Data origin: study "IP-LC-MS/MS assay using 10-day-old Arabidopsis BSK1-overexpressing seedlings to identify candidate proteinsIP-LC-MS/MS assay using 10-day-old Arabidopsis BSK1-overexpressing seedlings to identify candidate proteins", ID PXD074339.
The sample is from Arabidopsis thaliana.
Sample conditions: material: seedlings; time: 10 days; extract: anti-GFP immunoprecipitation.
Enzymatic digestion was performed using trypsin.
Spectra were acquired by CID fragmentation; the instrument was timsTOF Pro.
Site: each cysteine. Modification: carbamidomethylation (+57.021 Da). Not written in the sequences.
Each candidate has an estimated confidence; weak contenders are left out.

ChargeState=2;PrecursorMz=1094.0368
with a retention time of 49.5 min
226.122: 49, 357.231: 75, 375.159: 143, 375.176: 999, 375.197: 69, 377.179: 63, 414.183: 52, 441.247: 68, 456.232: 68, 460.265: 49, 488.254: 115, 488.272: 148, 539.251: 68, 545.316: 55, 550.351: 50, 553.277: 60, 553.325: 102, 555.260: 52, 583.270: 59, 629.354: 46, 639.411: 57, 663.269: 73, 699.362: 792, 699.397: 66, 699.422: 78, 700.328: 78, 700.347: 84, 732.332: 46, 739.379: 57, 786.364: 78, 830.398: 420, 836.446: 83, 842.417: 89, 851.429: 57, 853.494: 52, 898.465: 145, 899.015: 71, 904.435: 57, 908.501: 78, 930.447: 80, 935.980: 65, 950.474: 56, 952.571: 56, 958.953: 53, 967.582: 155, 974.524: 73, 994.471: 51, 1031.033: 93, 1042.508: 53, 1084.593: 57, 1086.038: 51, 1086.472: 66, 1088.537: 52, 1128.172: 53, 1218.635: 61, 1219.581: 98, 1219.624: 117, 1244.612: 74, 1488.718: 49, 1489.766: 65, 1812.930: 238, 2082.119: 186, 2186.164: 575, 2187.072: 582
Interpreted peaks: y3+ at 375.176, int(IMPN) at 456.232, a5+ at 460.265, b5+ at 488.254, y6+ at 699.362, y7+ at 830.398, b17-NH3++ at 898.465, b9+ at 930.447, b12+ at 1244.612, b14+ at 1488.718, b17+ at 1812.930
Sequences that fit:
1) IAATMENAQKGEIMPNIPQM (medium)
Observed mass: 2186.059 Da